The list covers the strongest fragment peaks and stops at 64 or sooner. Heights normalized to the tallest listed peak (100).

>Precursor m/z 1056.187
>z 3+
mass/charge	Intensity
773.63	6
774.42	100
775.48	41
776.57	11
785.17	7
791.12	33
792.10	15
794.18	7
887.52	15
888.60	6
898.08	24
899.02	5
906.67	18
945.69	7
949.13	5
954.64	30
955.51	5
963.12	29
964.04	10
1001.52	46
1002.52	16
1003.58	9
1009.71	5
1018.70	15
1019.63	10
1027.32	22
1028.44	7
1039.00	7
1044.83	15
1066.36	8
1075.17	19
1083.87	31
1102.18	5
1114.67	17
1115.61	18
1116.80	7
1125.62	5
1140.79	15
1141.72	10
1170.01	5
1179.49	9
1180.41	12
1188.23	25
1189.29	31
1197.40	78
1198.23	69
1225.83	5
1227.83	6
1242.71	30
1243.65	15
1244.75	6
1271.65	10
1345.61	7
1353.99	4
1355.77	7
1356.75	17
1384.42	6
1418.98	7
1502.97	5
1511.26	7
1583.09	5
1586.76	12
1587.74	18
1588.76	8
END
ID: AGSNAGGQVSHGTFSNNPQIQINIPSEQSVK, 90%
Modified residues: none
Cleavages seen: 8 of 30
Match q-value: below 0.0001
From protein: Calpain catalytic domain-containing protein (A0A8W8MAY6)
Precursor neutral mass: 3165.539 Da
Order not shown by the fragments: A1-F14, S15-N17, P18-Q19, P25-K31
Peak identities: [(774.42, "y7"), (775.48, "y7 iso1"), (791.12, "y14++"), (887.52, "y8"), (888.60, "y8 iso1"), (906.67, "b19++"), (963.12, "b20++"), (1001.52, "y9"), (1002.52, "y9 iso1"), (1027.32, "b21++"), (1083.87, "b22++"), (1114.67, "y10"), (1140.79, "b23++"), (1188.23, "b24-H2O++"), (1197.40, "b24++"), (1242.71, "y11"), (1271.65, "b14"), (1355.77, "y12"), (1586.76, "b17")]

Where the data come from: Sample organism: Magallana gigas. Conditions of this sample: material: gill mitochondria; extract: phosphoprotein-enriched mitochondrial proteins. Enzymatic digestion was performed using trypsin. Fragment masses are of low resolution, good to about 0.5 m/z.